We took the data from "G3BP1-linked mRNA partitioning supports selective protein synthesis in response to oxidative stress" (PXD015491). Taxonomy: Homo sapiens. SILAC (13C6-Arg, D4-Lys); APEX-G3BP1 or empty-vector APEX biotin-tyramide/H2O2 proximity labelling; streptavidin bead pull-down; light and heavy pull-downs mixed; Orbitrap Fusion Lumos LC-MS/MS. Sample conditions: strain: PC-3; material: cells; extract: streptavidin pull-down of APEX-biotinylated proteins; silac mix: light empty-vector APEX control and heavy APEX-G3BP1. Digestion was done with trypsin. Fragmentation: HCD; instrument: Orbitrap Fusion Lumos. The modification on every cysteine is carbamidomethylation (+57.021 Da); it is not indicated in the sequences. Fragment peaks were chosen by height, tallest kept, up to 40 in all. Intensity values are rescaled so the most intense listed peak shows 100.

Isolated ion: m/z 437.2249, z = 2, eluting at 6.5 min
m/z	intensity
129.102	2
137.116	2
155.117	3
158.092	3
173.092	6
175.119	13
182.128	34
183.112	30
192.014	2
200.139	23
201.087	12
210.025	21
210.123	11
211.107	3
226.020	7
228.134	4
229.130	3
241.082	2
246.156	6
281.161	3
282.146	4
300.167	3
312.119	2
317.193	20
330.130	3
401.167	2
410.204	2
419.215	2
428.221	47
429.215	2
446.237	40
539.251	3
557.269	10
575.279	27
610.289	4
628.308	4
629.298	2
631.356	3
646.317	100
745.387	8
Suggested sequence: QVAEEAAR
Conf.: very strong
Mass error: +0.1 ppm | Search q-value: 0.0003 | Protein match: Plectin (PLEC, Q15149) | Organism: Homo sapiens | Measured neutral mass: 872.435 Da
Fragment assignments: 175.119 = y1, 246.156 = y2, 317.193 = y3, 446.237 = y4, 575.279 = y5, 646.317 = y6, 745.387 = y7, 228.134 = b2, 428.221 = b4, 158.092 = y1-17, 229.130 = y2-17, 300.167 = y3-17, 429.215 = y4-17, 557.269 = y5-18, 628.308 = y6-18, 629.298 = y6-17, 210.123 = b2-18, 211.107 = b2-17, 281.161 = b3-18, 282.146 = b3-17, 410.204 = b4-18, 539.251 = b5-18, 610.289 = b6-18, 200.139 = a2, 173.092 = AE-28 internal, 201.087 = AE internal, 312.119 = AEE-18 internal, 330.130 = AEE internal, 401.167 = AEEA internal